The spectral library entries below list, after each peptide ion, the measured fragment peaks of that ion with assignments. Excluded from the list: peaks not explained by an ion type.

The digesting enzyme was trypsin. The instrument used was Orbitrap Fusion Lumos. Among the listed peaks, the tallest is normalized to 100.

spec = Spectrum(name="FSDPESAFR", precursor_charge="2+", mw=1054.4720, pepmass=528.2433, mass_to_charge=np.array([102.055, 120.081, 175.119, 185.092, 199.108, 207.113, 213.087, 217.097, 227.103, 235.108, 322.187, 332.125, 350.134, 393.227, 480.257, 591.288, 609.301, 688.345, 689.329, 706.353, 821.382, 890.395, 908.416]), y=np.array([1.5, 40.1, 7.6, 1.8, 2.2, 12.7, 1.2, 4.0, 2.3, 6.3, 1.5, 5.6, 1.8, 1.6, 15.1, 1.4, 12.0, 1.6, 2.5, 100.0, 14.2, 1.6, 15.6]), ion=["immonium E", "immonium F", "y(1)", "int(DP-CO)", "int(PE-CO)", "a(2)", "int(DP)", "b(2)-H2O", "int(PE)", "b(2)", "y(2)", "b(3)-H2O", "b(3)", "y(3)", "y(4)", "y(5)-H2O", "y(5)", "y(6)-H2O", "y(6)-NH3", "y(6)", "y(7)", "y(8)-H2O", "y(8)"])
Reliability: secure

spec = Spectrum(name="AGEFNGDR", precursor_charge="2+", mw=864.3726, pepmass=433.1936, mass_to_charge=np.array([101.071, 102.055, 112.087, 120.080, 129.065, 158.092, 159.076, 172.072, 175.119, 187.071, 230.112, 258.108, 262.117, 273.120, 290.145, 347.167, 360.160, 444.184, 461.210, 591.251, 608.279, 719.315, 737.329, 777.312, 794.340]), y=np.array([10.9, 26.6, 3.7, 23.8, 26.2, 8.4, 7.5, 2.3, 47.6, 13.8, 4.7, 14.8, 3.6, 3.0, 3.0, 20.2, 2.8, 16.2, 68.6, 7.0, 100.0, 6.0, 30.0, 4.1, 42.4]), ion=["a(2)", "immonium E", "immonium R-NH3", "immonium F", "b(2)", "y(1)-NH3", "int(GE-CO)", "int(NG)", "y(1)", "int(GE)", "a(3)", "b(3)", "int(FN)", "y(2)-NH3", "y(2)", "y(3)", "y(6)-H2O++", "y(4)-NH3", "y(4)", "y(5)-NH3", "y(5)", "y(6)-H2O", "y(6)", "y(7)-NH3", "y(7)"])
Reliability: secure